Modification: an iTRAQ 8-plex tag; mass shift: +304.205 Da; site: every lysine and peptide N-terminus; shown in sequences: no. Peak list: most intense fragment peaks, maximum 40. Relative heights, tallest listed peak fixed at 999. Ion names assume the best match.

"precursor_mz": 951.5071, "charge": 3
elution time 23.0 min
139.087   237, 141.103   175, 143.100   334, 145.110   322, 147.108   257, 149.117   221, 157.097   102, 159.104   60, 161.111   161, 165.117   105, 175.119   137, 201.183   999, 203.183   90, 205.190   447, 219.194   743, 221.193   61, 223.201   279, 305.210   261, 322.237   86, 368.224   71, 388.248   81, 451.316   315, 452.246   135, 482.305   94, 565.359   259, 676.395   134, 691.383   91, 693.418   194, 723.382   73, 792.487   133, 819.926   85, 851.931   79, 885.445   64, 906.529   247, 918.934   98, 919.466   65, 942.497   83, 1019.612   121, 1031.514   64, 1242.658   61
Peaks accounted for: 305.210 is intact tag | 451.316 is y1 | 452.246 is b1 | 565.359 is y2 | 676.395 is y3-17 | 693.418 is y3 | 723.382 is b7^2 | 792.487 is y4 | 851.931 is b9^2 | 906.529 is y5 | 1019.612 is y6
Peptide candidates: {"M(ox)SMKEVDEQMLNVQNK": "95%", "MSM(ox)KEVDEQMLNVQNK": "5%"}
The peaks do not settle the modification site.
Formula: C99[13C]21H206N31[15N]3O38S3
Precursor error: -0.5 ppm
Intensity explained: 26%
Cleavages seen: 9 of 15
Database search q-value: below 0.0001

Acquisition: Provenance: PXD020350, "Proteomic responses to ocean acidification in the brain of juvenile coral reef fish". The sample was prepared from Acanthochromis polyacanthus. Sample conditions: material: whole brain; time: juvenile, 5 weeks old; extract: protein, tryptic peptides, SCX fractionated; mixed channels: control and elevated CO2 (short-term, long-term, inter-generational) for sensitive and tolerant parental phenotypes. Proteins were digested with trypsin. The instrument was Q Exactive HF.